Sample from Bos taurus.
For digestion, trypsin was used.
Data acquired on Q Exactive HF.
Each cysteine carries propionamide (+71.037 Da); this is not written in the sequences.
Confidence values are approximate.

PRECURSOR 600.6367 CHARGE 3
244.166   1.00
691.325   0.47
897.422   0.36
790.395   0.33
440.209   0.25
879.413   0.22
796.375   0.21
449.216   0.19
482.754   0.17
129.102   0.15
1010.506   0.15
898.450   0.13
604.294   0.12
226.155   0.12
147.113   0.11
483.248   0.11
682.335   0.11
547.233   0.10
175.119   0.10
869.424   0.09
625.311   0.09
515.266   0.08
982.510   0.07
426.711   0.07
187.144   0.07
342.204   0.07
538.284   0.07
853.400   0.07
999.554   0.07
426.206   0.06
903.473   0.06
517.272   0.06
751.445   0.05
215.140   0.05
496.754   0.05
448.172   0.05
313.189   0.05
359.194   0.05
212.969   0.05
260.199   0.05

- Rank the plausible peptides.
  RFSFSGNTLVSSSADPK (very high, 99%)

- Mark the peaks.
  y1: 147.11
y2: 244.17
y3: 359.19
y6: 604.29
y7: 691.33
y8: 790.40
y9: 903.47
b4: 538.28
b5: 625.31
b6: 682.34
b7: 796.38
b8: 897.42
b8++: 449.22
b9: 1010.51
y1-H2O: 129.10
y2-H2O: 226.16
b8-H2O: 879.41
b8-H2O++: 440.21
b9-H2O++: 496.75
a8: 869.42
a9: 982.51
int(TL-CO): 187.14
int(TL): 215.14

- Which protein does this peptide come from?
  Neutral alpha-glucosidase AB (GANAB, F1N6Y1), residues 886 to 902.